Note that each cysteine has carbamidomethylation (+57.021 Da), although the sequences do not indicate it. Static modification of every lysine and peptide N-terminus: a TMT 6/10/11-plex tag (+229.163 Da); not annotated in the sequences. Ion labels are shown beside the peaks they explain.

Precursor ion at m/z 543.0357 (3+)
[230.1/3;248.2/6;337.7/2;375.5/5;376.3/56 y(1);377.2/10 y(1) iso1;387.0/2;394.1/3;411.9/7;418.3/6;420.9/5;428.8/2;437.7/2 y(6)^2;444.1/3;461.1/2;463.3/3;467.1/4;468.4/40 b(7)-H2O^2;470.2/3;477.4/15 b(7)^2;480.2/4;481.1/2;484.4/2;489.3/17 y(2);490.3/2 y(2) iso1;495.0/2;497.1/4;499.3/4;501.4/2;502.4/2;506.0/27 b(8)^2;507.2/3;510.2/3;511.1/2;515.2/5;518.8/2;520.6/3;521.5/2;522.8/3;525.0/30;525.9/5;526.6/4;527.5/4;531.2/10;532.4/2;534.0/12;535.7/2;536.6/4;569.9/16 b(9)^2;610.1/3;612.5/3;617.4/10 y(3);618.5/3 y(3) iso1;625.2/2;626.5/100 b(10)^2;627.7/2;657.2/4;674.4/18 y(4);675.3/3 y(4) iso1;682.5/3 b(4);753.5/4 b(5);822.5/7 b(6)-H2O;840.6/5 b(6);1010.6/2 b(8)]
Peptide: LLIIASIGQLK, very high
Elemental formula: C71[13C]8H141N15[15N]2O18 | Calculated mass: 1626.0850 Da | Precursor mass error: +0.2 ppm | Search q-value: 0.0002 | Organism: Homo sapiens | Neutral mass: 1626.085 Da | Order not fixed by the main ion series: L1-I4

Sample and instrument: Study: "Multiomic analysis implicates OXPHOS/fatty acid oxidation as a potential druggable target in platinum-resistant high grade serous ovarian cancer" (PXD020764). Source species: Homo sapiens. Digestion was done with trypsin. The measurements used Orbitrap Fusion as the mass spectrometer and CID for fragmentation. Fragment m/z values are accurate only to about 0.5.